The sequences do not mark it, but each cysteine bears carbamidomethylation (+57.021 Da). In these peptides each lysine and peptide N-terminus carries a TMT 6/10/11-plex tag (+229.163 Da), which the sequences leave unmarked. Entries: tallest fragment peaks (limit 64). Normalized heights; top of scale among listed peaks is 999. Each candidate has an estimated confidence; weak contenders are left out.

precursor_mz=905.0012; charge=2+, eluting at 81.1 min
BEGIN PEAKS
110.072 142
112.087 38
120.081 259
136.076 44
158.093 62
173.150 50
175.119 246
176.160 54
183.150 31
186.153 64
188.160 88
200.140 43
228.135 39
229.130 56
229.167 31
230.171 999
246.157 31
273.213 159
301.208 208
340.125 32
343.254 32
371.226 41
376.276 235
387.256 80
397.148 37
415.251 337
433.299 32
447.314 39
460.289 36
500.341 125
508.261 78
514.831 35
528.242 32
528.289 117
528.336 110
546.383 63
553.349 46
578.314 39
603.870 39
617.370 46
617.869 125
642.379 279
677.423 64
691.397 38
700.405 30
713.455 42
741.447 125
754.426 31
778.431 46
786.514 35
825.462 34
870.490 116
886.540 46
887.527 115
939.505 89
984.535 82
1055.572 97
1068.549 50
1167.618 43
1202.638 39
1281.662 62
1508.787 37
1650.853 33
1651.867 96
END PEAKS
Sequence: ANINVENAFFTLAR
Confidence: very strong, 99%
Next best: n/a
Mods: only the fixed ones
Formula: C79[13C]4H130N21[15N]O23
Monoisotopic mass: 1807.9784 Da
Error: +5.2 ppm
Share of listed intensity explained: 66%
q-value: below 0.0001
Protein: Ras-related protein Rab-8A (Rab8a, P55258)
Protein positions: 154-167
Species: Mus musculus
Precursor neutral mass: 1807.988 Da
Residues whose order the peaks leave open: T11-L12
Identified fragments: imm. R-NH3 (112.087) | imm. F (120.081) | y1-NH3 (158.093) | y1 (175.119) | internal NI-CO (200.140) | internal NI (228.135) | y2-NH3 (229.130) | intact tag (230.171) | y2 (246.157) | a1 (273.213) | b1 (301.208) | a2 (387.256) | b2 (415.251) | y4 (460.289) | a3 (500.341) | b3 (528.336) | b4 (642.379) | a5 (713.455) | b5 (741.447) | y6 (754.426) | y7 (825.462) | b6 (870.490) | y8 (939.505) | b7 (984.535) | b8 (1055.572) | y9 (1068.549) | y10 (1167.618) | b9 (1202.638) | y11 (1281.662) | y13 (1508.787)

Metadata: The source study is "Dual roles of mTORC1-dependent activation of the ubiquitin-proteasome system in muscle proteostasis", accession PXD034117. Material from Mus musculus was analysed. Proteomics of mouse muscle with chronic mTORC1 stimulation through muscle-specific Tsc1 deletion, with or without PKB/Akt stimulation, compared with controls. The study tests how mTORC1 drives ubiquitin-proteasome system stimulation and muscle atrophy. The sample: material: skeletal muscle. Protease for the digest: trypsin. MS/MS acquired on Q Exactive HF.